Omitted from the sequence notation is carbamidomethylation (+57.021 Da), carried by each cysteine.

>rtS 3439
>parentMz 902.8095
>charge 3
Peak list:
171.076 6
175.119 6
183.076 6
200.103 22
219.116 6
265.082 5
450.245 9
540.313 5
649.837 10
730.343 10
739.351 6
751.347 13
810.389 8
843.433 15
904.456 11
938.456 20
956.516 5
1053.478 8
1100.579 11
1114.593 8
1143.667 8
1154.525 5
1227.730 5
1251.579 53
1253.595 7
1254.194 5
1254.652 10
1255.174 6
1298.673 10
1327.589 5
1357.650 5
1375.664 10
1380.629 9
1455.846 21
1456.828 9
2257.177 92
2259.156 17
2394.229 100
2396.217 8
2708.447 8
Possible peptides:
1. AQIHGGILRLPAVEPTDQAQYLCR, high
Modified residues: only the fixed ones
Elemental formula: C118H192N36O35S
Calculated monoisotopic mass: 2705.4072 Da
Precursor error: -0.2 ppm
Bonds covered: 13 of 23
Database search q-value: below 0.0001
Species: Homo sapiens
Measured neutral mass: 2705.407 Da
Annotated peaks: 175.12 [y1+], 739.35 [y5+], 810.39 [y6+], 938.46 [y7+], 1053.48 [y8+], 1154.53 [y9+], 1251.58 [y10+], 1380.63 [y11+], 1100.58 [y19++], 2257.18 [y20+], 2394.23 [y21+], 200.10 [b2+], 450.25 [b4+], 1227.73 [b12+], 1455.85 [b14+], 183.08 [b2-NH3+]

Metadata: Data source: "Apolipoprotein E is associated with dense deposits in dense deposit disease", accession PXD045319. This sample is of Homo sapiens origin. The sample: material: laser-microdissected glomeruli (FFPE kidney biopsy); clinical group: C3 glomerulonephritis. Protein digestion was performed with trypsin.